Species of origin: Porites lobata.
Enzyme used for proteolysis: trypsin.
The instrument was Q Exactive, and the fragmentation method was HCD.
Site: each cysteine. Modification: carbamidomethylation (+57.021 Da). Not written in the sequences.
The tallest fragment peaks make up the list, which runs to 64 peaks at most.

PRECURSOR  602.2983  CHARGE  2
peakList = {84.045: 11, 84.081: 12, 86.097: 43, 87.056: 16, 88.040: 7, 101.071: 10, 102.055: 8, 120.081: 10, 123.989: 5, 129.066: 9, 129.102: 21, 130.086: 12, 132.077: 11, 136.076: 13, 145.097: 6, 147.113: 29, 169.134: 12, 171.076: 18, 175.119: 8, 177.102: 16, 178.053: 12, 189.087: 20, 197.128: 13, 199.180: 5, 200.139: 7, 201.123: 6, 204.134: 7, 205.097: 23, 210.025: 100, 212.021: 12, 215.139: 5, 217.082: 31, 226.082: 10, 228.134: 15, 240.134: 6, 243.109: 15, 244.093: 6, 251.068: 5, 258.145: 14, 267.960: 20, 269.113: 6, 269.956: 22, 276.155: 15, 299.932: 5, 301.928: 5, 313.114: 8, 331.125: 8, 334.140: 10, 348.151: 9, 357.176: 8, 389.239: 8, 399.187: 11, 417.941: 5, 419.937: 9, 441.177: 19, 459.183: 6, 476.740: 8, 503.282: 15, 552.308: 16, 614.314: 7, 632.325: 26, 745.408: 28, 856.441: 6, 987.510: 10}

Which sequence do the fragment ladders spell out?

The neutral mass calculated from the precursor m/z 602.2983 and charge 2+ is 1202.582 Da.

y ions read from the C-terminal end; the starting point is water plus a proton (19.018):
y1 147.113: +128.095 = K
y2 276.155: +129.042 = E
y3 389.239: +113.084 = L/I
y4 503.282: +114.043 = N
y5 632.325: +129.043 = E
y6 745.408: +113.083 = L/I
y8 987.510: +242.102 = perhaps N + Q (order unknown)
MH+ minus the last y ion: 216.08 = perhaps D + T, or E + S (order unknown)

b ladder from the N-terminus, baseline proton = 1.007:
b2 217.082: +216.075 = perhaps D + T, or E + S (order unknown)
b3 331.125: +114.043 = N
b4 459.183: +128.058 = Q

Putting the steps together: {216.075}NQLENLEK. This is not a full sequence. Any L could be I.

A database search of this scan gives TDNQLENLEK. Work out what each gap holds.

216.075: TD, 216.075 by calculation
Calculated mass 1202.578 Da; observed 1202.582 Da.

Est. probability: 0.99
Peak assignments:
84.045,Imm-E-H2O
84.081,Imm-K-NH3
86.097,Imm-L/I
87.056,Imm-N
88.040,Imm-D
101.071,Imm-Q
102.055,Imm-E
129.102,y(1)-H2O
130.086,y(1)-NH3
147.113,y(1)
189.087,a(2)
217.082,b(2)
258.145,y(2)-H2O
276.155,y(2)
313.114,b(3)-H2O
331.125,b(3)
357.176,internal LEN
389.239,y(3)
441.177,b(4)-H2O
459.183,b(4)
503.282,y(4)
614.314,y(5)-H2O
632.325,y(5)
745.408,y(6)
856.441,y(7)-NH3
987.510,y(8)